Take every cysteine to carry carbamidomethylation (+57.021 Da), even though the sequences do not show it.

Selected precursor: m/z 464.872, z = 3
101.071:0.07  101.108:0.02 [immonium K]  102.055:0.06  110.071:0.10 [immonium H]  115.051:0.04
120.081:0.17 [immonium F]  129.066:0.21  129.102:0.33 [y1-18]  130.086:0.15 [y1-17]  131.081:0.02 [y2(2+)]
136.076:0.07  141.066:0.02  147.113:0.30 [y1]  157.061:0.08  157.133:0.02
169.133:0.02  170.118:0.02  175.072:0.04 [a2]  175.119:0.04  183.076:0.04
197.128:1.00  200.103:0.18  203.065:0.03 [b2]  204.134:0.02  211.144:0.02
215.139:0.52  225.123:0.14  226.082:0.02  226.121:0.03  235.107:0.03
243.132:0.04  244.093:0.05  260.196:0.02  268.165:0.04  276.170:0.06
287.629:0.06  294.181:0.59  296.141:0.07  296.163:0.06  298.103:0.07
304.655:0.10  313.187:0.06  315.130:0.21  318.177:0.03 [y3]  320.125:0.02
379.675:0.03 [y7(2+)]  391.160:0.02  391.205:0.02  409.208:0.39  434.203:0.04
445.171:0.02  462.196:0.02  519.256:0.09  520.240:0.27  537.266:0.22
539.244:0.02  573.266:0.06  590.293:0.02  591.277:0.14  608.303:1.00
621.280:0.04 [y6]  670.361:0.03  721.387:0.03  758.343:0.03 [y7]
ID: SDGDFLHSTN(deam)GNK
ID confidence: 55%
Other contenders: none close

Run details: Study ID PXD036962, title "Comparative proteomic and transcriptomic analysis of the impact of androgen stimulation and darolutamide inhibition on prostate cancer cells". Source species: Homo sapiens. Androgen-sensitive VCaP prostate cancer cells were stimulated with the synthetic androgen R1881 and treated with the AR antagonist darolutamide, and profiled by label-free proteomics at two time points. The study compares protein responses with transcript responses to androgen stimulation and AR inhibition. Sample details: strain: VCaP; material: prostate cancer cell line. The protease here was trypsin. Instrument: Q Exactive Plus, HCD.